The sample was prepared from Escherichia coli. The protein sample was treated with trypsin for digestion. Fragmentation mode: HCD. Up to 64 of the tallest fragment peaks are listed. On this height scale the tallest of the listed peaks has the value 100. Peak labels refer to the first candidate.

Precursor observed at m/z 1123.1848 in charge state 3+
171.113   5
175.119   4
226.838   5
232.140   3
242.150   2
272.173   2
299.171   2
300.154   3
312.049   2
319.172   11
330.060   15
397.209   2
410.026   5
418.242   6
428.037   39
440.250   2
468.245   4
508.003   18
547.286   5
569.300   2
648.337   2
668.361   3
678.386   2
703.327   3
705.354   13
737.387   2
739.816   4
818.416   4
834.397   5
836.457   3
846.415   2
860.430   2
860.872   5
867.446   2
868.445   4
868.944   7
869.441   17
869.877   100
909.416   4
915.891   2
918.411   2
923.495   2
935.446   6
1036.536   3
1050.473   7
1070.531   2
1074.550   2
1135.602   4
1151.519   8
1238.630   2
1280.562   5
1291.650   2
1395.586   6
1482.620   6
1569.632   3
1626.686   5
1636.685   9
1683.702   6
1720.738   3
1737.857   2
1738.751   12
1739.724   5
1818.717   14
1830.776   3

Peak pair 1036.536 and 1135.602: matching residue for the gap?
Gap: 99.066 | Match: valine (V) | Residue mass: 99.068

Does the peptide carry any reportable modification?
No, none.

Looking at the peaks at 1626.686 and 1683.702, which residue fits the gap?
The interval measures 57.016 and matches glycine (G), residue mass 57.021.

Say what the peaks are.
m/z 175.12: y1
m/z 232.14: y2
m/z 319.17: y3
m/z 418.24: y4
m/z 547.29: y5
m/z 648.34: y6
m/z 705.35: y7
m/z 834.40: y8
m/z 935.45: y9
m/z 1050.47: y10
m/z 1151.52: y11
m/z 1280.56: y12
m/z 1395.59: y13
m/z 1482.62: y14
m/z 1626.69: y16
m/z 1683.70: y17
m/z 1830.78: y18
m/z 915.89: y18(2+)
m/z 171.11: b2
m/z 300.15: b3
m/z 397.21: b4
m/z 468.25: b5
m/z 678.39: b7
m/z 1036.54: b10
m/z 1135.60: b11
m/z 918.41: y9-NH3
m/z 1291.65: b13-H2O
m/z 440.25: a5
m/z 668.36: internal PLTQEV

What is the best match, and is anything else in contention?
AVEPAPLTQEVSSVEFGGSSDETDTEGTEVSGR
Conf.: 99%

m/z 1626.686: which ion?
Assignment for m/z 1626.686: y16, i.e. the last 16 residues (GSSDETDTEGTEVSGR), charge 1+.

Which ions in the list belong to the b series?
b2, b3, b4, b5, b7, b10 and b11.

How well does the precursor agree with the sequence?
theoretical_mz=1123.1814; error=+3.0 ppm.